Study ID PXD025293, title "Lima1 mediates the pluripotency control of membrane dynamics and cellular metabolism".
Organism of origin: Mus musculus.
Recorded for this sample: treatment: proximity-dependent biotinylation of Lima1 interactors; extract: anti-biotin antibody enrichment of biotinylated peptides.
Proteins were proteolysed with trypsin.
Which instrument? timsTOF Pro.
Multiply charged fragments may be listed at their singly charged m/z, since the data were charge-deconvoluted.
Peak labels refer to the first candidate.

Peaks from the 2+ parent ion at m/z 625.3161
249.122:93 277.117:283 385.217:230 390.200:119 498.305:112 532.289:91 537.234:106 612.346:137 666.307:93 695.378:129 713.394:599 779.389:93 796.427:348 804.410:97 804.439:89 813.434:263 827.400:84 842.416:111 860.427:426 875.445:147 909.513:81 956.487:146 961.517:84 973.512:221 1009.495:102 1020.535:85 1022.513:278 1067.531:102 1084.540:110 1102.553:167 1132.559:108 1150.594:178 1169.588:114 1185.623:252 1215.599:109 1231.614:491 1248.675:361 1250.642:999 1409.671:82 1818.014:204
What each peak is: 249.12 is a_2 | 277.12 is b_2 | 385.22 is y_3 | 390.20 is b_3 | 498.31 is y_4 | 537.23 is b_4 | 612.35 is y_5 | 695.38 is y_6-H2O | 713.39 is y_6 | 796.43 is y_7-CH4SO | 842.42 is y_7-H2O | 860.43 is y_7 | 909.51 is y_8-CH4SO | 956.49 is y_8-NH3 | 973.51 is y_8 | 1084.54 is y_9-H2O | 1102.55 is y_9
Call: FELM[+15.9949]TNLHTK, very strong
Modifications: oxidation on M4
Calculated monoisotopic mass: 1248.6173 Da
Error: +0.3 ppm
Intensity explained: 43%
Source protein: Proteasome activator complex subunit 1 (Psme1, P97371)
Cleavage: one end was not made by the enzyme